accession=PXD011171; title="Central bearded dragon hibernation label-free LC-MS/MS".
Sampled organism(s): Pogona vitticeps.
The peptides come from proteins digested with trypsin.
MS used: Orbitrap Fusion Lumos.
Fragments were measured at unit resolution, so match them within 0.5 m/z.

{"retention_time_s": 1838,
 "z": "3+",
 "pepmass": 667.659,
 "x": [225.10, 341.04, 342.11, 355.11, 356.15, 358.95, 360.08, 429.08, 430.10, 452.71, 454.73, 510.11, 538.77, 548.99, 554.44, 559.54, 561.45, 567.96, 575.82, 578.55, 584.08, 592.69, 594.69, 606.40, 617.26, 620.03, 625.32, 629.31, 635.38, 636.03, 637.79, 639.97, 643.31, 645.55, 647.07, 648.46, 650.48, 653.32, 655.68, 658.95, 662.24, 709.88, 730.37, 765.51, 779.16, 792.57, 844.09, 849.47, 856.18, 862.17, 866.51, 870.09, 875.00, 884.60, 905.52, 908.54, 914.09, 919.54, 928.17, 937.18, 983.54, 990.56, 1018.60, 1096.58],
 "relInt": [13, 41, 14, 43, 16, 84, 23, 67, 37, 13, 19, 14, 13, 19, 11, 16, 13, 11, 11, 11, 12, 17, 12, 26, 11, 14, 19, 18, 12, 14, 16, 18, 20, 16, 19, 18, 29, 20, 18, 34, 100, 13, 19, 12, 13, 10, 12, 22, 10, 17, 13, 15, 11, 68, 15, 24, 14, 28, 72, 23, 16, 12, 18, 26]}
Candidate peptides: {"SSSRYESSVNSSPRATASK": "99%"}
PTMs: none
Monoisotopic mass: 1999.9559 Da
Bond coverage: 9 of 18
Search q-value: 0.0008
Residues whose order the peaks leave open: S3-R4, Y5-S8, P13-A17
Fragment assignments:
452.71	y9++
510.11	y10++
559.54	y11++
592.69	b11++
730.37	y7
792.57	y15++
884.60	b17++
914.09	y17++
928.17	b18++
983.54	b9
1018.60	y10